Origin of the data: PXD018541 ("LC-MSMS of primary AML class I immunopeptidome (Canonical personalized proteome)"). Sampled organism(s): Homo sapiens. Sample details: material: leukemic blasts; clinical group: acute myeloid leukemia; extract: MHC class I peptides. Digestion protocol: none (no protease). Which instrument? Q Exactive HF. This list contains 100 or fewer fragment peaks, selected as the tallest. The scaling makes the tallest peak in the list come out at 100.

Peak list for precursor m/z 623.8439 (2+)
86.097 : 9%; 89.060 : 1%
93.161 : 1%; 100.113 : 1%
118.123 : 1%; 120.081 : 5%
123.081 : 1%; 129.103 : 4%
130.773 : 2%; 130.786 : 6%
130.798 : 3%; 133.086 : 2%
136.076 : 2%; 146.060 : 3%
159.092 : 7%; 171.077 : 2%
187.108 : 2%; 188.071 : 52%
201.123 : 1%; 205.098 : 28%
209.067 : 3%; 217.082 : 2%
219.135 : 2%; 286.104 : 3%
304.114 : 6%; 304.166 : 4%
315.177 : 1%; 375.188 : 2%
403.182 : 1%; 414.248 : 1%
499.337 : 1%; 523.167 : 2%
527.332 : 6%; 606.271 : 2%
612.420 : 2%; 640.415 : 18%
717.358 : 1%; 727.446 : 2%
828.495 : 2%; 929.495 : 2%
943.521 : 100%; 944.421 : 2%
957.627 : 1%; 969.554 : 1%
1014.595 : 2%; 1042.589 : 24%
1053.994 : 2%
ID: ASRVLISTDVW (99%)
Modified residues: none; Error: +1.2 ppm; Explained intensity: 67%; Bond coverage: 8 of 10; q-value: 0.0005; Protein match: Eukaryotic initiation factor 4A-III (EIF4A3, P38919); Organism: Homo sapiens; Residues the ladder does not order: A1-R3
Fragment assignments:
m/z 86.097: Imm-L/I
m/z 159.092: Imm-W
m/z 201.123: internal-IS
m/z 205.098: y1
m/z 217.082: internal-TD
m/z 286.104: internal-STD-H2O
m/z 304.114: internal-STD
m/z 304.166: y2
m/z 315.177: b3
m/z 403.182: internal-STDV
m/z 414.248: b4
m/z 499.337: a5
m/z 527.332: b5
m/z 612.420: a6
m/z 640.415: b6
m/z 727.446: b7
m/z 828.495: b8
m/z 943.521: b9
m/z 1014.595: a10
m/z 1042.589: b10